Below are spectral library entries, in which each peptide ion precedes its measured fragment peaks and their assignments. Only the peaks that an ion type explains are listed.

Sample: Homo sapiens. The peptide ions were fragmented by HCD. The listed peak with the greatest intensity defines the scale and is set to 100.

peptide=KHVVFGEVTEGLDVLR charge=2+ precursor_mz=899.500
110.073 38 imm H
175.121 21 y(1)
209.142 39 int HV-CO
237.137 52 int HV
248.153 11 b(2)-H2O
249.137 17 b(2)-NH3
266.163 43 b(2)
336.206 19 int HVV
347.222 38 b(3)-H2O
365.234 50 b(3)
387.275 56 y(3)
446.292 13 b(4)-H2O
464.302 26 b(4)
483.276 7 int HVVF
502.302 8 y(4)
611.372 18 b(5)
672.414 39 y(6)
797.435 7 b(7)
801.457 8 y(7)
835.458 16 y(15)(2+)
890.500 7 p-H2O(2+)
896.508 7 b(8)
902.504 32 y(8)
1001.573 32 y(9)
1130.617 13 y(10)
1187.639 68 y(11)
1334.708 82 y(12)
1433.779 100 y(13)
1532.849 69 y(14)
Confidence: secure, 99%